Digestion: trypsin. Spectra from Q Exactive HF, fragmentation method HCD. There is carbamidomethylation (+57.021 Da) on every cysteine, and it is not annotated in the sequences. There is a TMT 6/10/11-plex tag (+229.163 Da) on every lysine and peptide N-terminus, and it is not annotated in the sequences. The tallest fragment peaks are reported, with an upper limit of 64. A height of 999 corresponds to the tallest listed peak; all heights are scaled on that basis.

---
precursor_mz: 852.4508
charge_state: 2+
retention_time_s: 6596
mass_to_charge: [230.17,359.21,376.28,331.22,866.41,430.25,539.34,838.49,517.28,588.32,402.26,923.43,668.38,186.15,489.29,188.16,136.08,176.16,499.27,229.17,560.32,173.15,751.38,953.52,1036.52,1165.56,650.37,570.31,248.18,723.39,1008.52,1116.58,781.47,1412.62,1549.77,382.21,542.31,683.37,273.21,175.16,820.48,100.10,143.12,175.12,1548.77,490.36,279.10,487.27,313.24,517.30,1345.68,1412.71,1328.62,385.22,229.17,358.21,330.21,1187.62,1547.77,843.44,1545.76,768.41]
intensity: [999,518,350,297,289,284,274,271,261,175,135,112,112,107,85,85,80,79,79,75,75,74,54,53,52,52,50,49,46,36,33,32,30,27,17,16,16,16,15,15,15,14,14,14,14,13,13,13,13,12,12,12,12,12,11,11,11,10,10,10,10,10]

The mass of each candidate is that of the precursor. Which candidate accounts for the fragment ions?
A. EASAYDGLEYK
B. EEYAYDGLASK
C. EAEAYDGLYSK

EASAYDGLEYK, labeled A. Matched b and y fragment ions: 19 for A, 4 for B and 5 for C.

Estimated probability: 0.99
Matched peaks: 136.08: Y immonium, 230.17: cleaved tag, 279.10: int. YD, 331.22: a1, 359.21: b1, 376.28: y1, 402.26: a2, 430.25: b2, 489.29: a3, 499.27: b3-H2O, 517.28: b3, 539.34: y2, 560.32: a4, 570.31: b4-H2O, 588.32: b4, 650.37: y3-H2O, 668.38: y3, 723.39: a5, 751.38: b5, 781.47: y4, 820.48: y5-H2O, 838.49: y5, 843.44: prec-H2O++, 866.41: b6, 923.43: b7, 953.52: y6, 1008.52: a8, 1036.52: b8, 1116.58: y7, 1165.56: b9, 1187.62: y8, 1328.62: b10, 1345.68: y10